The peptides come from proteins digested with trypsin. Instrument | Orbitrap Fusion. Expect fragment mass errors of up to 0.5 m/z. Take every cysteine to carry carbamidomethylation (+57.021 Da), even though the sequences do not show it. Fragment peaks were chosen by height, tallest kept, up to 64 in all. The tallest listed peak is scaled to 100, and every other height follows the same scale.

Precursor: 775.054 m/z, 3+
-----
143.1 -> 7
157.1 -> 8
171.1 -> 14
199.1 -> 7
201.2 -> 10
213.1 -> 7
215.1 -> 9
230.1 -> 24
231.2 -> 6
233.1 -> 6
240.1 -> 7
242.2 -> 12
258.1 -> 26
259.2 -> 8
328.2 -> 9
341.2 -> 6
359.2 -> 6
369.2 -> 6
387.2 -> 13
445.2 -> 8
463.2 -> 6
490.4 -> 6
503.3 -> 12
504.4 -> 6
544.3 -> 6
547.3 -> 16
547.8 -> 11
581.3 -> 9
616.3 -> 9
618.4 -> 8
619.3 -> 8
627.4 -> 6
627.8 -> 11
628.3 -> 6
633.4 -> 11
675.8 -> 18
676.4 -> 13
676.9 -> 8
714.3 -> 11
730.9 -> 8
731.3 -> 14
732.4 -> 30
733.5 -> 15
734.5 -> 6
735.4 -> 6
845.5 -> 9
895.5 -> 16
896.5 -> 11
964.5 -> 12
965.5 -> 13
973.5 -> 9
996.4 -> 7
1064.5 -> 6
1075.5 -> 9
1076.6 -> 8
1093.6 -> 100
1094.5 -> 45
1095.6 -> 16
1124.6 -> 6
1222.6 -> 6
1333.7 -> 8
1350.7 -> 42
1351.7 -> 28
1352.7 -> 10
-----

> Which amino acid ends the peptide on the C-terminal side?
Arginine (R).

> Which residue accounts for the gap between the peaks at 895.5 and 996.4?
The residue matching the gap of 100.9 is threonine (T), residue mass 101.0.

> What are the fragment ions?
a2+ (143.1), y1-H2O+ (157.1), b2+ (171.1), a3+ (230.1), b3-H2O+ (240.1), b3+ (258.1), b4-H2O+ (387.2), a5+ (490.4), y4+ (503.3), y9++ (547.3), b11++ or b6-NH3+ (616.3), y5+ (618.4), y10++ (627.4), b6+ (633.4), y11++ (675.8), y6-H2O+ or b7-H2O+ (714.3), y12-H2O++ (730.9), y6+ or b7+ (732.4), b8+ (845.5), y7+ (895.5), y7+ iso1 (896.5), b9+ (973.5), y8+ (996.4), y9+ (1093.6), y9+ iso1 (1094.5), y19-H2O++ (1124.6), y11-NH3+ (1333.7), y11+ (1350.7), y11+ iso1 (1351.7)

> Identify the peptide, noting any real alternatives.
GLSFLDVLQPCPTYNDLNTR (confident, 99%)

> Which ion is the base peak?
The identity of the m/z 1093.6 peak is y9+: the last 9 residues (PTYNDLNTR), charge 1+.

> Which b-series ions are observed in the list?
b2, b3, b6, b8 and b9.